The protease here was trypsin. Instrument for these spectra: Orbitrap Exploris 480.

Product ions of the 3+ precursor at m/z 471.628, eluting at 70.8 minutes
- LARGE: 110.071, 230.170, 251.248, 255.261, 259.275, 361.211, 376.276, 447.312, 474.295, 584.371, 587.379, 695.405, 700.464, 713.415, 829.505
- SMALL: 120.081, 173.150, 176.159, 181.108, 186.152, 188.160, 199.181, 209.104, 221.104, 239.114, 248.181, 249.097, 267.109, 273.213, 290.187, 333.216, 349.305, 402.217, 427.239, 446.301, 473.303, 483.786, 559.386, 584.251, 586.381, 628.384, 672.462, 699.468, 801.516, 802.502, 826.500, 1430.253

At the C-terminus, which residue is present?
The residue is lysine (K).

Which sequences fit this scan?
  (tmt)-MLLIEHAK(tmt) (confidence 0.99)

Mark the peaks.
587.379 [b_3+] | 110.071 [imm H] | 447.312 [y_2+] | 474.295 [b_2+] | 584.371 [y_3+] | 700.464 [b_4+] | 376.276 [y_1+] | 361.211 [b_1+] | 829.505 [b_5+] | 230.170 [cleaved tag] | 713.415 [y_4+] | 695.405 [y_4-H2O+] | 559.386 [a_3+] | 446.301 [a_2+] | 249.097 [int. EH-H2O] | 209.104 [int. HA] | 267.109 [int. EH] | 333.216 [a_1+] | 826.500 [y_5+] | 801.516 [a_5+] | 181.108 [int. HA-CO] | 483.786 [b_6++] | 239.114 [int. EH-CO]

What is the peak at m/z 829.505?
That's b_5+ at m/z 829.505, in other words the first 5 residues (MLLIE), charge 1+.

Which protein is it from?
Zinc finger protein 639 (Znf639, Q99KZ6), residues 246 to 253 (shared; other genes: 1).

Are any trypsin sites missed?
The peptide contains none.

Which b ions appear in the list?
b1, b2, b3, b4, b5 and b6.